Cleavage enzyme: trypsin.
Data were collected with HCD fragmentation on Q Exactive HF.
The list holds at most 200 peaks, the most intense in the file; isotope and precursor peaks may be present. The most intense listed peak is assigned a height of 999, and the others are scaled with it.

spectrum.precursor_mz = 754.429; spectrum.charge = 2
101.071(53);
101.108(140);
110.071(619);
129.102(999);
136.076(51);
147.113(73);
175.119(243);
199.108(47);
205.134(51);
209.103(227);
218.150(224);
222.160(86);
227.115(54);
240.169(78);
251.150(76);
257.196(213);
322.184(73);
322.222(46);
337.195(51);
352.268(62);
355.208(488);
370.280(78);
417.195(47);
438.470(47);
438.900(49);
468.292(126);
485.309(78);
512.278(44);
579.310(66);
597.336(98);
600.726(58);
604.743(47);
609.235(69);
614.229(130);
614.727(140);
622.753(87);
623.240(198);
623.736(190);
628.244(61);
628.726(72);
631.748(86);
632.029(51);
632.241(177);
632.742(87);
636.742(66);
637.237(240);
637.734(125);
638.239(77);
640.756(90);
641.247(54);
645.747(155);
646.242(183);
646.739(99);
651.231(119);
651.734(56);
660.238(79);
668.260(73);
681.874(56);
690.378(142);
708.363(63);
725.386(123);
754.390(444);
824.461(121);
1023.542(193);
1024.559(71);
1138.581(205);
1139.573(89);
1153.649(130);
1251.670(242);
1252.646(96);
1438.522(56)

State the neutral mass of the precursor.
It comes to 1506.843 Da, via (m/z − 1.00728) × 2.

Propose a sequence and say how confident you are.
KKLDAQVQELHAK
Probability correct: 0.90

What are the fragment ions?
101.071 -> immonium Q, 101.108 -> a1, 110.071 -> immonium H, 129.102 -> y1-H2O, 147.113 -> y1, 209.103 -> internal HA, 218.150 -> y2, 240.169 -> b2-NH3, 251.150 -> internal LH, 257.196 -> b2, 322.184 -> internal LHA, 337.195 -> y3-H2O, 352.268 -> b3-H2O, 355.208 -> y3, 370.280 -> b3, 468.292 -> y4, 485.309 -> b4, 512.278 -> y9++, 597.336 -> y5, 681.874 -> y12-NH3++, 690.378 -> y12++, 708.363 -> y6-NH3, 725.386 -> y6, 824.461 -> y7, 1023.542 -> y9, 1138.581 -> y10, 1153.649 -> b10, 1251.670 -> y11

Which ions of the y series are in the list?
y1, y2, y3, y4, y5, y6, y7, y9, y10, y11 and y12.

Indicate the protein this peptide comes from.
Myosin-10 (Myh10, Q61879), residues 1255 to 1267.

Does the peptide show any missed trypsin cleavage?
Total missed: 2 (after K1 and K2).